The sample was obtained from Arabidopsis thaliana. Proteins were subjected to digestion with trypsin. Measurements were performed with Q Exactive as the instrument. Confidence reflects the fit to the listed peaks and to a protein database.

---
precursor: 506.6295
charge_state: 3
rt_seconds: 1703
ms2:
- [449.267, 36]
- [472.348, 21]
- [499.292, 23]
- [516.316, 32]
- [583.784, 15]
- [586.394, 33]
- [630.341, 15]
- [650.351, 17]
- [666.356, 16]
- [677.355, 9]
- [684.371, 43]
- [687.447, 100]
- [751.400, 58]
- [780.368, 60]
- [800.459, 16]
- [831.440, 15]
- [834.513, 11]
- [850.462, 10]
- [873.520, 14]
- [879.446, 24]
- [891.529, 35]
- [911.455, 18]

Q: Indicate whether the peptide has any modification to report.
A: No, nothing to report.

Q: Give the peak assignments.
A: 472.348 -> y4, 499.292 -> b4, 586.394 -> y5, 630.341 -> y11-17^2, 666.356 -> b6-18, 684.371 -> b6, 687.447 -> y6, 831.440 -> b7, 834.513 -> y7, 873.520 -> y8-18, 891.529 -> y8

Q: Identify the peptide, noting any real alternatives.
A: KLQEQGFTNLVLK [0.99]

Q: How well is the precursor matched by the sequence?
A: The m/z calculates to 506.6277, so the error is +3.5 ppm.

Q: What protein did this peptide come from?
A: GDP-L-fucose synthase 1 (GER1, O49213), residues 35 to 47; number of other genes with the same peptide: 3.

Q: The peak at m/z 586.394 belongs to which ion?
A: The signal at m/z 586.394 corresponds to y5, namely the last 5 residues (NLVLK), charge 1+.

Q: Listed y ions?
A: y4, y5, y6, y7 and y8.